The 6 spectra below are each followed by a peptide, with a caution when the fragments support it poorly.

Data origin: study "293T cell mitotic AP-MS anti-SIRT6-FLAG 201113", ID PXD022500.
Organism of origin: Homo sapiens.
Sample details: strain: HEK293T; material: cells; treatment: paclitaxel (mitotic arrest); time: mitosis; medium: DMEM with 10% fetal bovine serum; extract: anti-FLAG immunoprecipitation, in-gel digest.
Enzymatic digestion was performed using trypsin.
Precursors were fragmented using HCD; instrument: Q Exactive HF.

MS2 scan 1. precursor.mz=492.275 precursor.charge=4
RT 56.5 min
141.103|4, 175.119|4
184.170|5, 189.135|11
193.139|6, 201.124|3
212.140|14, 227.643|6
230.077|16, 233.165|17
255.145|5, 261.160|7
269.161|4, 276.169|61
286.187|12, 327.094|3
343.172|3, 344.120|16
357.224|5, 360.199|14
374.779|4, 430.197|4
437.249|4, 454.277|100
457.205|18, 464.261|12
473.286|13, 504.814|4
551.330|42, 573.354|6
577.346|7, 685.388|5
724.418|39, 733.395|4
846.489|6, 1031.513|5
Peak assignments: no ion series assigned
Sequences that fit: no confident match

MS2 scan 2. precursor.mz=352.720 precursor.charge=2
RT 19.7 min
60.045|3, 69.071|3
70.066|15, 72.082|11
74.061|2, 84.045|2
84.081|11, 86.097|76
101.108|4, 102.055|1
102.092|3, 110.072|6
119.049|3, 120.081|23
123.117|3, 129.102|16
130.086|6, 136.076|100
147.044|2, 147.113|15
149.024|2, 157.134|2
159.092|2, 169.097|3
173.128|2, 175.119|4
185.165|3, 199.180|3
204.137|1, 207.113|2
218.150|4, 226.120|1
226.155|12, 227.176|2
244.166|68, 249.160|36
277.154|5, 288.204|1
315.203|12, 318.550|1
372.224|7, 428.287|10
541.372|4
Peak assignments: {"147.113": "y1", "315.203": "b3", "372.224": "b4", "129.102": "y1-H2O", "130.086": "y1-NH3", "169.097": "b2-H2O", "60.045": "a1", "72.082": "immonium V", "84.081": "immonium K-NH3", "101.108": "immonium K"}
Sequences that fit:
  SVKGVSK (prob. 0.40)
  something else (prob. 0.60)

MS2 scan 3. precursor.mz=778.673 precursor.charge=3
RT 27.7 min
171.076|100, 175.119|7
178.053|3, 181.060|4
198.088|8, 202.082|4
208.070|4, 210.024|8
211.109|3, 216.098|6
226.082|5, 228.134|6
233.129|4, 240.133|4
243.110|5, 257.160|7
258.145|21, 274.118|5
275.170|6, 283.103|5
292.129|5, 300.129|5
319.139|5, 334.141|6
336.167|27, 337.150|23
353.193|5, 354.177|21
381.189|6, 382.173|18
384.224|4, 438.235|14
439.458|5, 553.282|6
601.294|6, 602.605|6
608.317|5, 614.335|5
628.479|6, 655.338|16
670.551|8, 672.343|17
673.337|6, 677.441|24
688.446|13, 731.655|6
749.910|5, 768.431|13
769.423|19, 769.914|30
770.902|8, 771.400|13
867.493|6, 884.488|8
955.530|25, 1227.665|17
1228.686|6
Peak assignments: no ion series assigned
Sequences that fit: no peptide assigned

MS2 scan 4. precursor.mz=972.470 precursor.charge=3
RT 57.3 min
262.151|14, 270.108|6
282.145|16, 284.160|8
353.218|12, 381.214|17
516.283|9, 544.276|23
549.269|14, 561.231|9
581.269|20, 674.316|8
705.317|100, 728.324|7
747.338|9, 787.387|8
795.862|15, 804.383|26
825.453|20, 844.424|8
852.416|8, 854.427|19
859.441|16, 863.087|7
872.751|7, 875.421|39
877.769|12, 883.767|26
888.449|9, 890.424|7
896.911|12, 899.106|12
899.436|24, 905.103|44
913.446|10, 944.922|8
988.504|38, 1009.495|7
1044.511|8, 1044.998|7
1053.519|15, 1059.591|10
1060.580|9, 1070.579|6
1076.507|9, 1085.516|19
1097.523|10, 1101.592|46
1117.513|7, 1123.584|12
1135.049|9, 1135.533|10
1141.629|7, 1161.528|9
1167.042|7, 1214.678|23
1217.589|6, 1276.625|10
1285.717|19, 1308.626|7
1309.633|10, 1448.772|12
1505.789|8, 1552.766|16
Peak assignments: no ion series assigned
Sequences that fit: none found

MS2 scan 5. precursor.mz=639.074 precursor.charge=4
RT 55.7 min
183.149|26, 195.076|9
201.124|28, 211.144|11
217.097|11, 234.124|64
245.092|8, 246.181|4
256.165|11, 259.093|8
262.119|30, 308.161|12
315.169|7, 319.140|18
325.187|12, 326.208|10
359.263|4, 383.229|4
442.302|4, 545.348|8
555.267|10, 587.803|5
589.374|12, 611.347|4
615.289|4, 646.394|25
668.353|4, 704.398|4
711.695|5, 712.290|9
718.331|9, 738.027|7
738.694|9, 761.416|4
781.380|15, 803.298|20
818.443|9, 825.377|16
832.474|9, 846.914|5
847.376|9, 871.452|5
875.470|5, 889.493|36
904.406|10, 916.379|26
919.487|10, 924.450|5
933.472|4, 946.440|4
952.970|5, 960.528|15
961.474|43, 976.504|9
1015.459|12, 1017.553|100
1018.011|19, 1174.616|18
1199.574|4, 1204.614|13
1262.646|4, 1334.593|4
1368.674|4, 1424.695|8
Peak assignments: no ion series assigned
Sequences that fit: no confident match

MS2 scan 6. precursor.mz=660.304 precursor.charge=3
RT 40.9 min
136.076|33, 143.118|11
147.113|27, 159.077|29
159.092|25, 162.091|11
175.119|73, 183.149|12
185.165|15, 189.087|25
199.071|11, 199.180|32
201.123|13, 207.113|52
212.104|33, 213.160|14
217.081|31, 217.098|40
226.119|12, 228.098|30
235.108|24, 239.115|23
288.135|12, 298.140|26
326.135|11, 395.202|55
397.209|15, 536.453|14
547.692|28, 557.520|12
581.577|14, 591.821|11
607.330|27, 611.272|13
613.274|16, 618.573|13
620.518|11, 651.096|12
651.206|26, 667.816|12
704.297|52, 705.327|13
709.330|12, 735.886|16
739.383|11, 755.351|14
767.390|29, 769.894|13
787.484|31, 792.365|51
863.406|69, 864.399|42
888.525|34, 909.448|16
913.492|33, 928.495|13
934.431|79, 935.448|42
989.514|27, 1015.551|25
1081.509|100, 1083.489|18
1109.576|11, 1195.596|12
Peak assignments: no ion series assigned
Sequences that fit: unknown